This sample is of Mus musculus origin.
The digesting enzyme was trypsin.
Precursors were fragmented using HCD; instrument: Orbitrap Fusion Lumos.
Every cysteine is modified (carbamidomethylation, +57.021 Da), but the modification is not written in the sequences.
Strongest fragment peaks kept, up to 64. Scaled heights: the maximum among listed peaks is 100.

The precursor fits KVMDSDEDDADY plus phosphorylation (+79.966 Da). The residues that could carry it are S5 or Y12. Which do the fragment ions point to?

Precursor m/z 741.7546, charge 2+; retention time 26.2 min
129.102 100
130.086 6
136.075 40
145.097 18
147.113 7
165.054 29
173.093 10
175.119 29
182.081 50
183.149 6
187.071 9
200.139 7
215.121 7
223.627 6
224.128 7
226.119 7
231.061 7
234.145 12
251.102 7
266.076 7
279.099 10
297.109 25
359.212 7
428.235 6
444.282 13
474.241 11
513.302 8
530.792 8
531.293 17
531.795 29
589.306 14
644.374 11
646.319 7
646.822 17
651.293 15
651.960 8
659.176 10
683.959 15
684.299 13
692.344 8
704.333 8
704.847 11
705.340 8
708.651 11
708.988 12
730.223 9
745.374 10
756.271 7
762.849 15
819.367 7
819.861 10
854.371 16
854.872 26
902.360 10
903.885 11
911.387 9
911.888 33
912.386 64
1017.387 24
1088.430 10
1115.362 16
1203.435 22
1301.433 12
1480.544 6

The signal assigned to y1 at 182.081, y2 at 297.109 and b9 at 1115.362 is compatible with S5 and not with Y12. The site of modification is S5; the peptide is KVMDS[Phospho]DEDDADY.

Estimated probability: 99%
Matched peaks: 136.075 -> imm. Y, 182.081 -> y1, 279.099 -> y2-H2O, 297.109 -> y2, 359.212 -> b3, 474.241 -> b4, 756.271 -> b6, 902.360 -> b8-H3PO4, 1017.387 -> b9-H3PO4, 1088.430 -> b10-H3PO4, 1115.362 -> b9, 1203.435 -> b11-H3PO4, 1301.433 -> b11